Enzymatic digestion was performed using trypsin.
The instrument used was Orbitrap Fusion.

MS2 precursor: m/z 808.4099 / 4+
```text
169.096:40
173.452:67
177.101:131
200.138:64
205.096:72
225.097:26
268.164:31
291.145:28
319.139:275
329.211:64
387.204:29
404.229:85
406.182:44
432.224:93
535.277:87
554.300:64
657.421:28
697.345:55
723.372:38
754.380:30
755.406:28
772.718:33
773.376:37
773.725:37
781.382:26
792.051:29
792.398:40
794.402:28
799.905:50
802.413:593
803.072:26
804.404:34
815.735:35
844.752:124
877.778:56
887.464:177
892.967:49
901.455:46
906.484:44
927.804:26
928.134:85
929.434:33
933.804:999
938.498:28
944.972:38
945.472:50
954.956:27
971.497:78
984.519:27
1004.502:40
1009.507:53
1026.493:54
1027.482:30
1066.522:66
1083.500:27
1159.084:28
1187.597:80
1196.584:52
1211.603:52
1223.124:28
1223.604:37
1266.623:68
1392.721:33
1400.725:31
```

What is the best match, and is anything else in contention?
GFNLPAVSAGGKNEDGIPLGNDFTSDVQVRR, 0.99

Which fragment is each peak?
y5 = 657.421; y5^2 = 329.211; y9^2 = 554.300; y12^2 +GND = 697.345; y14^2 +PL = 802.413; y14^3 = 535.277; y16^2 +GI = 887.464; y17^2 +D = 944.972; y18^2 +E = 1009.507; y19^2 +N = 1066.522; y21^2 +GK = 1159.084; y22^2 +G = 1187.597; y22^3 = 792.051; y23^2 +A = 1223.124; y23^3 = 815.735; y24^2 +S = 1266.623; y24^3 = 844.752; y25^3 +V = 877.778; y26^3 +A = 901.455; y27^3 +P = 933.804; b2 +GF = 205.096; b3 +N = 319.139; b4 +L = 432.224; b11 = 971.497; y6-17 = 755.406; a2 = 177.101; a3 = 291.145; a4 = 404.229; internal PA = 169.096; internal PAV = 268.164; y17^2 M+1 = 945.472

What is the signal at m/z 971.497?
m/z 971.497 = b11; the first 11 residues (GFNLPAVSAGG), charge 1+.

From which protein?
Peptide/nickel transport system substrate-binding protein (ABID13_004945, A0ABV2G4T2, Enterocloster citroniae), residues 305 to 335; the same sequence is also encoded elsewhere (other genes: 1).

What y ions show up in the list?
y5, y9, y12, y14, y16, y17, y18, y19, y21, y22, y23, y24, y25, y26 and y27.